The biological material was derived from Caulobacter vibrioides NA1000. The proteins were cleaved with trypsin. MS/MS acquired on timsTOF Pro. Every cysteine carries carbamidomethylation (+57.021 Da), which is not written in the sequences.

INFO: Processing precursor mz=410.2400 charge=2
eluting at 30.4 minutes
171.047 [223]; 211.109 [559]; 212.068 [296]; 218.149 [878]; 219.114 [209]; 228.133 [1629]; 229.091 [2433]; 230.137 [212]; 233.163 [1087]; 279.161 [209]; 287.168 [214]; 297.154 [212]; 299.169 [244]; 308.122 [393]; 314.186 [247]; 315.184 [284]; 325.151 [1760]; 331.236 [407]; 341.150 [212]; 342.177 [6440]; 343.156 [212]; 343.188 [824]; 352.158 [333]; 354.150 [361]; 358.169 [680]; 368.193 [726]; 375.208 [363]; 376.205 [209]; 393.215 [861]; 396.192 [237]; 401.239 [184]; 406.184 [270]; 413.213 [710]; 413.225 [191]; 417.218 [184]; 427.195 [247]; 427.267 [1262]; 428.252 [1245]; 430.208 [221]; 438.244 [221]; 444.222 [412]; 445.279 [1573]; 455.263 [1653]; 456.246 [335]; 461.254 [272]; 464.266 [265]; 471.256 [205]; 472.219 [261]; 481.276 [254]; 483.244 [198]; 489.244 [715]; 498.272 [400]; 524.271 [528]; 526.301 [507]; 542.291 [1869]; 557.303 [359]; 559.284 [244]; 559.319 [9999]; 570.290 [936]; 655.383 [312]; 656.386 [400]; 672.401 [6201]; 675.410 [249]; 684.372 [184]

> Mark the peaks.
218.15 is y2 +AK | 331.24 is y3 +I | 445.28 is y4 +N | 559.32 is y5 +N | 672.40 is y6 +L | 375.21 is b3 +FLN | 489.24 is b4 +N | 427.27 is y4-H2O | 428.25 is y4-NH3 | 542.29 is y5-NH3 | 655.38 is y6-NH3 | 472.22 is b4-NH3 | 233.16 is a2 | 401.24 is precursor-H2O²⁺ | 228.13 is int LN | 229.09 is int NN | 299.17 is int NIA | 342.18 is int LNN | 413.21 is int NNIA | 455.26 is int LNNI

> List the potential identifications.
FLNNIAK
Confidence: high, 98%